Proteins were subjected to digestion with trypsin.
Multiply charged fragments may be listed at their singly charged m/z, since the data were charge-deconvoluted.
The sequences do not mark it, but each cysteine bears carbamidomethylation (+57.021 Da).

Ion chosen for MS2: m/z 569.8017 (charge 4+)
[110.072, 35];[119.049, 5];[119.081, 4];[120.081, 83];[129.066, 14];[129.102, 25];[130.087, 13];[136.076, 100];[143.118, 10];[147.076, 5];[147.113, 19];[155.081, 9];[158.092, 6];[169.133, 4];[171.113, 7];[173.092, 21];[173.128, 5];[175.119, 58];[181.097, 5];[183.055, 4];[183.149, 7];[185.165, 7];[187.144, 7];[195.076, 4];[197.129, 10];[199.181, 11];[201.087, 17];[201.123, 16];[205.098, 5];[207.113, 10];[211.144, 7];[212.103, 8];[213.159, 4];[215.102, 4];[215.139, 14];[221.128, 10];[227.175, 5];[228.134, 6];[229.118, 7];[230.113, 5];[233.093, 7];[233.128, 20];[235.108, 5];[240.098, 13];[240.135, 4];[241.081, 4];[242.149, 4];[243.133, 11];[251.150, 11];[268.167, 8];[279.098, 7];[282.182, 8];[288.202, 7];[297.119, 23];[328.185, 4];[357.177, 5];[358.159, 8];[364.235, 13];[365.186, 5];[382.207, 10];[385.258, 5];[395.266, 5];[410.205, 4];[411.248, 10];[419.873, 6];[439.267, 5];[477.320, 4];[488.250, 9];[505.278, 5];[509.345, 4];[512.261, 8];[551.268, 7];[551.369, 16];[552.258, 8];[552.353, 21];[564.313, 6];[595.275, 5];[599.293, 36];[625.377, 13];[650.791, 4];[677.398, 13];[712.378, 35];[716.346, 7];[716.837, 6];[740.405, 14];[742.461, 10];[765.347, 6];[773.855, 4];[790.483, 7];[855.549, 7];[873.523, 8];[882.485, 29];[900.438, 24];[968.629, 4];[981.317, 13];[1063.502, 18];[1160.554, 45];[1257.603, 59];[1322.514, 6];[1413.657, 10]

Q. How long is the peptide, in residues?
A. Length: 19 residues.

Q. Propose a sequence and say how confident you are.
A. AELLHLLTQPPYCDTLHVR
How sure: almost certain

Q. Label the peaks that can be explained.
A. 175.119 [y1]; 411.248 [y3]; 625.377 [y5]; 740.405 [y6]; 900.438 [y7]; 1063.502 [y8]; 1160.554 [y9]; 1257.603 [y10]; 419.873 [y10+++]; 201.087 [b2]; 564.313 [b5]; 677.398 [b6]; 790.483 [b7]; 158.092 [y1-NH3]; 873.523 [b8-H2O]; 173.092 [a2]; 364.235 [int LLH]; 477.320 [int LLHL]; 110.072 [imm. H]; 136.076 [imm. Y]

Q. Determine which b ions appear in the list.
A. b2, b5, b6 and b7.